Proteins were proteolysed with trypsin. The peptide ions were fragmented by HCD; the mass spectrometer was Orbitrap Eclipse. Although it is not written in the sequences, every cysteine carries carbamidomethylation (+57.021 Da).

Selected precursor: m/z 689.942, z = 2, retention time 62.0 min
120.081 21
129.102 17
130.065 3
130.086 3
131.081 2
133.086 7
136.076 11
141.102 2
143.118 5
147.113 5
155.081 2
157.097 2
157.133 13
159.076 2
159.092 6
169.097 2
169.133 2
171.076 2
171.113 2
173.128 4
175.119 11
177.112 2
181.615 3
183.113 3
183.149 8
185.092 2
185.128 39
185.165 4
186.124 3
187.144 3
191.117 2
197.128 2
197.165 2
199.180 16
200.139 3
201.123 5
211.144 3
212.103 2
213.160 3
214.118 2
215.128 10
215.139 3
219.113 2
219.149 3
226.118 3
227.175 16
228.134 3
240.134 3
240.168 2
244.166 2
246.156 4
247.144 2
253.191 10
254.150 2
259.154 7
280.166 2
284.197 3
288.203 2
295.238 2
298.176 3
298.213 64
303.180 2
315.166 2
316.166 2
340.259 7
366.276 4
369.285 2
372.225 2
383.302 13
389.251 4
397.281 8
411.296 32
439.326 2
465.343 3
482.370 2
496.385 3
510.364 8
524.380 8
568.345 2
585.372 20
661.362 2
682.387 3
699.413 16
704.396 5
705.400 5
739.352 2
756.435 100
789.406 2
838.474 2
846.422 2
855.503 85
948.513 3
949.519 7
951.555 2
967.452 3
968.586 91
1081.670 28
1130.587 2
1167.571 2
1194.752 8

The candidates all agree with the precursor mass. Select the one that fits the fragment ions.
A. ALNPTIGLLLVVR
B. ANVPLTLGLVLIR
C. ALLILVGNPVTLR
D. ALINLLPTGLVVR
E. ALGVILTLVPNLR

C

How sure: 99%
Interpreted peaks:
m/z 129.102: internal VG-CO
m/z 157.097: internal VG
m/z 157.133: a2
m/z 169.133: internal PV-CO
m/z 173.128: internal VT-CO
m/z 175.119: y1
m/z 183.113: internal VT-H2O
m/z 185.128: b2
m/z 185.165: internal LV-CO
m/z 187.144: internal TL-CO
m/z 197.128: internal PV
m/z 199.180: internal LL-CO
m/z 201.123: internal VT
m/z 212.103: internal NP
m/z 213.160: internal LV
m/z 215.139: internal TL
m/z 227.175: internal LL
m/z 280.166: internal PVT-H2O
m/z 288.203: y2
m/z 298.176: internal PVT
m/z 298.213: b3
m/z 340.259: internal LLI
m/z 372.225: y3-NH3
m/z 383.302: a4
m/z 389.251: y3
m/z 411.296: b4
m/z 439.326: internal LILV
m/z 496.385: a5
m/z 524.380: b5
m/z 568.345: y5-NH3
m/z 585.372: y5
m/z 682.387: y6-NH3
m/z 699.413: y6
m/z 756.435: y7
m/z 838.474: y8-NH3
m/z 855.503: y8
m/z 951.555: y9-NH3
m/z 968.586: y9
m/z 1081.670: y10
m/z 1194.752: y11